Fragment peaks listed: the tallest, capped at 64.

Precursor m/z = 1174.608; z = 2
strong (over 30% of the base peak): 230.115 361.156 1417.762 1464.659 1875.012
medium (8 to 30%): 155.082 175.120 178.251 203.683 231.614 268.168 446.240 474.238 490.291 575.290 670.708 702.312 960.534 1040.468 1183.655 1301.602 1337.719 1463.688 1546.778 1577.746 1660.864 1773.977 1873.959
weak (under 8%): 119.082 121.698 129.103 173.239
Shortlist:
1) TQMITLNEPFNVDELLETIK [high, 90%]
Calculated mass: 2347.1981 Da
Intensity explained: 53%
Cleavages seen: 8 of 19
Residues whose order the peaks leave open: T1-Q2, N7-E8, P9-V12, D13-L16, E17-K20
Assignments: 490.29 (y4), 960.53 (y8), 1417.76 (y12), 1660.86 (y14), 1875.01 (y16), 230.12 (b2), 361.16 (b3), 474.24 (b4), 575.29 (b5), 129.10 (y1-H2O), 702.31 (internal-PFNVDE)

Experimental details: The sample derives from Staphylococcus aureus. The peptides come from proteins digested with trypsin. For these measurements the instrument was Orbitrap Fusion Lumos.